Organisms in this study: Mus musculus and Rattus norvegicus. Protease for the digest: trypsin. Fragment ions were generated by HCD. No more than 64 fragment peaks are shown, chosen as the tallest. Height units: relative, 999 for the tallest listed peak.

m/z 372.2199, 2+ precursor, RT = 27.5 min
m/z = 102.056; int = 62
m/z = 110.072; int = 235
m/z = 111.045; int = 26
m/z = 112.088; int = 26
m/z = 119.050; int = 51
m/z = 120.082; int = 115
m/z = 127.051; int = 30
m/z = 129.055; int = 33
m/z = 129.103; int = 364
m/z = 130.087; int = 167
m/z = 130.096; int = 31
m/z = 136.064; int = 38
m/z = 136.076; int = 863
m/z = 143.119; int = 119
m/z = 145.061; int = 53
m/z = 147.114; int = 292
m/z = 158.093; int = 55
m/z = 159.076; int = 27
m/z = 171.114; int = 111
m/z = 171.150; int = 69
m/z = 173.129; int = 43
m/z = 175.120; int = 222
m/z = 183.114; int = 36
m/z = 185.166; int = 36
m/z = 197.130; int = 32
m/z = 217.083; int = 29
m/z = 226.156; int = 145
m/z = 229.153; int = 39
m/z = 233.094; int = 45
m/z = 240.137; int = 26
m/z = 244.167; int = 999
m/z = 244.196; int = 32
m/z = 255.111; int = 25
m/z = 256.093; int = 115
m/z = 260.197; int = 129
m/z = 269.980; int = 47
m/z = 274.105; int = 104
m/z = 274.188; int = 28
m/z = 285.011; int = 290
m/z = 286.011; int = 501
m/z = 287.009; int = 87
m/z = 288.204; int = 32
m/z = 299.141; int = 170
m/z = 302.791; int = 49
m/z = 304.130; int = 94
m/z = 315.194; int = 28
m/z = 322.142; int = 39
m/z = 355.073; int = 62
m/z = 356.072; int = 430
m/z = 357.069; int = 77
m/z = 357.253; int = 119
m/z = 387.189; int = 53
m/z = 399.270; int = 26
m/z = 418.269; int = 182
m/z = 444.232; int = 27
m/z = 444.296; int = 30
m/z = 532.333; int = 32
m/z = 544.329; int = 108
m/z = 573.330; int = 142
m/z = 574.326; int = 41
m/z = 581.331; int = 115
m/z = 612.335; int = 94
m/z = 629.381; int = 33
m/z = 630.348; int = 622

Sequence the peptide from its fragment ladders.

Since the precursor at m/z 372.2199 has charge 2+, its neutral mass is 742.425 Da.

The y-ion series, read from the C-terminus, with a start of 19.018 (water plus a proton):
y1 147.114: +128.096 = K
y2 244.167: +97.053 = P
y3 357.253: +113.086 = L/I
y5 573.330: +216.077 = a gap that fits D + T, or E + S (order open)
y6 630.348: +57.018 = G
Intact peptide (MH+) less the final y ion: 113.08 = L/I

Starting from a proton (1.007), the b series reads from the N-terminus:
b2 171.114: +170.107 = a gap that fits A + V, or G + L/I (order open)
b4 387.189: +216.075 = a gap that fits D + T, or E + S (order open)
End of the b ladder to MH+ - H2O: 338.23 = a stretch of undetermined residues

What the steps support is LG[216.075 Da]LPK; they leave the rest open. I and L are not distinguished.

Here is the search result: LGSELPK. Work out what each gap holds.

SE accounts for the 216.075 gap (calc. 216.075).
Total: 742.423 Da calculated, 742.425 Da from the precursor.

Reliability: 0.98
Ions assigned: 102.056: imm(E), 129.103: y1-H2O, 130.087: y1-NH3, 143.119: a2, 147.114: y1, 171.114: b2, 226.156: y2-H2O, 240.137: b3-H2O, 244.167: y2, 256.093: internal GSE-H2O, 274.105: internal GSE, 357.253: y3, 387.189: b4, 573.330: y5, 612.335: y6-H2O, 630.348: y6